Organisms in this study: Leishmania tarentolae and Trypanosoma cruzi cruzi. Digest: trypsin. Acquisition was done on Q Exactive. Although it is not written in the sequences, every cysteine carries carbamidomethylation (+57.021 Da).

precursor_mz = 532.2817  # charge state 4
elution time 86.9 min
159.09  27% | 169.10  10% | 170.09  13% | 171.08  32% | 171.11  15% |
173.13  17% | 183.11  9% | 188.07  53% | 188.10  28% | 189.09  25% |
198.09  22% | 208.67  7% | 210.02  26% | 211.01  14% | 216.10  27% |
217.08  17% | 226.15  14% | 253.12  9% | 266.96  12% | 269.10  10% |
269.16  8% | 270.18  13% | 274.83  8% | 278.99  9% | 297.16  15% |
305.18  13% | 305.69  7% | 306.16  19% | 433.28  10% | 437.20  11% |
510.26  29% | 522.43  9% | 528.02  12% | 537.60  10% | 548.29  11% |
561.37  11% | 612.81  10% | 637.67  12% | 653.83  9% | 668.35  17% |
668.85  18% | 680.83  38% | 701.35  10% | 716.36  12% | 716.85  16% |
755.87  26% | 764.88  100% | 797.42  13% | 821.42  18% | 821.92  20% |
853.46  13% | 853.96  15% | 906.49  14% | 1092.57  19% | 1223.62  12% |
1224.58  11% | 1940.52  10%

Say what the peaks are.
305.18 (y3), 433.28 (y4), 561.37 (y5), 906.49 (y8), 1092.57 (y9), 1223.62 (y10), 680.83 (y11^2), 764.88 (y13^2), 510.26 (y13^3), 821.42 (y14^2), 637.67 (y17^3), 216.10 (b2), 755.87 (y13-18^2), 198.09 (b2-18), 297.16 (b3-18), 716.85 (b13-18^2), 188.10 (a2), 528.02 (parent-17^4), 169.10 (int PA), 171.11 (int GL), 189.09 (int TD-28), 217.08 (int TD), 269.10 (int HM), 270.18 (int VGL), 306.16 (int PAH), 437.20 (int PAHM), 159.09 (imm. W), 821.92 (y14^2 isotope)

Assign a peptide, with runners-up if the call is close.
NTVGLLPAHMWETDKKTGK
P(correct): 99%
Other possibilities: n/a